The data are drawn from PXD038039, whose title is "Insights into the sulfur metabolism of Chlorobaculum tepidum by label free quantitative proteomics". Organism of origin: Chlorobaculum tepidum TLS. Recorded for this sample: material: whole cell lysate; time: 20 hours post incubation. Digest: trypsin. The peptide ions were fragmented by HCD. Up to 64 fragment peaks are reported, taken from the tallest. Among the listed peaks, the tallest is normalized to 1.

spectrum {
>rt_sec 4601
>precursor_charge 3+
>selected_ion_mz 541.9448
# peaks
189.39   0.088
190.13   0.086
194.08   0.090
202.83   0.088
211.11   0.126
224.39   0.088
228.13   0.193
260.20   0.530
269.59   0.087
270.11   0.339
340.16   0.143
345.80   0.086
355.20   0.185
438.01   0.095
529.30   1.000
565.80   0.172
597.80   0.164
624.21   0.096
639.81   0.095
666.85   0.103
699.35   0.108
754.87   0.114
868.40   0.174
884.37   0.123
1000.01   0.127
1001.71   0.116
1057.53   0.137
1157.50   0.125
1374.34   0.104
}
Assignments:
y2 +LK 260.20
y5 +PGD 529.30
y10 1057.53
y11²⁺ +H 597.80
b2 +VQ 228.13
b8 868.40
y11-CH4SO²⁺ 565.80
y12-NH3²⁺ 639.81
b2-NH3 211.11
internal PGD 270.11
internal TTH 340.16
Candidate: VQTTHGPM(ox)NIPGDLK
How sure: 0.90
Monoisotopic mass: 1622.8086 Da
Cleavages seen: 6 of 14
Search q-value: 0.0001
Observed mass: 1622.813 Da
Residues the ladder does not order: V1-Q2, G6-M8, N9-I10, P11-D13, L14-K15